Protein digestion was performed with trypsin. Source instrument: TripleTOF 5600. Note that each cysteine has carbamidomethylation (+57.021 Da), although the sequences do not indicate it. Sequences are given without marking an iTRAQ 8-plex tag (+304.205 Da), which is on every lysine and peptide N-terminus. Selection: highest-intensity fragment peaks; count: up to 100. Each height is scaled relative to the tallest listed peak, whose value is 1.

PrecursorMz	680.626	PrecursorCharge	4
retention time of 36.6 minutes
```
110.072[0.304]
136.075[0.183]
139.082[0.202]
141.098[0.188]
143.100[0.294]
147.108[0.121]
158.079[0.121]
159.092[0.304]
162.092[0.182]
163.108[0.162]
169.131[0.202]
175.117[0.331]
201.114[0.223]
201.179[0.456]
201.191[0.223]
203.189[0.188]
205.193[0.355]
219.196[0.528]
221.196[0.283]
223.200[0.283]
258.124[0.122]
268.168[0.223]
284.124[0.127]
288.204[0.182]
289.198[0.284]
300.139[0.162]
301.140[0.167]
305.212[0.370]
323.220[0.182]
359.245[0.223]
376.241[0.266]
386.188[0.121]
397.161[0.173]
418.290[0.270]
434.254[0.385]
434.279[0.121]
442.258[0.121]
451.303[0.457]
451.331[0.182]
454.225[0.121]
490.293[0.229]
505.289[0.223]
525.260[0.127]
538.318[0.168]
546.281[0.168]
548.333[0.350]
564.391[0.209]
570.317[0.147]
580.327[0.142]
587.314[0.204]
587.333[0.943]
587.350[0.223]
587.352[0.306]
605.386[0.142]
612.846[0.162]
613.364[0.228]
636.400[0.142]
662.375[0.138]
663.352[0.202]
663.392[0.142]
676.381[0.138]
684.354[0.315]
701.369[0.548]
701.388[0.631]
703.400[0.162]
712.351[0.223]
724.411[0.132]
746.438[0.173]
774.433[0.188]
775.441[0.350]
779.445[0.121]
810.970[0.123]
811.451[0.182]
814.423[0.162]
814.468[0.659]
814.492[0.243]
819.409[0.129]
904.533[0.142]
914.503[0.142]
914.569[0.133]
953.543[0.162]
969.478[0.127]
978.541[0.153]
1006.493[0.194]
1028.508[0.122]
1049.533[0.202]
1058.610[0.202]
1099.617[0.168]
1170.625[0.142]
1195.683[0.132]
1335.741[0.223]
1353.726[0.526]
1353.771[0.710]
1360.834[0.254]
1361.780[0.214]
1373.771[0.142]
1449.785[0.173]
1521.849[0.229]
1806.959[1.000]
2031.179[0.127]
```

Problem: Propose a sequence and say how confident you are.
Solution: EAGTKEEPVAADVINPMALR
Confidence: 99%

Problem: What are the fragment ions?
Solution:
- 175.117: y1
- 288.204: y2
- 300.139: int. PMA
- 305.212: cleaved tag
- 359.245: y3
- 434.254: b1
- 454.225: int. PVAAD
- 505.289: b2
- 548.333: b5 2+
- 570.317: y5-NH3
- 587.333: y5
- 612.846: b6 2+
- 663.352: b4
- 663.392: int. TKE
- 676.381: precursor-NH3 4+
- 684.354: y6-NH3
- 701.369: y6
- 775.441: b9 2+
- 810.970: b10 2+
- 814.468: y7
- 1170.625: y11
- 1335.741: b7-H2O
- 1353.726: b7
- 1806.959: b12

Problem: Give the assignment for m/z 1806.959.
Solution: Ion: b12. m/z: 1806.959. Corresponds to the first 12 residues (EAGTKEEPVAAD), charge 1+.

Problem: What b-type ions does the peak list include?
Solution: b1, b2, b4, b5, b6, b7, b9, b10 and b12.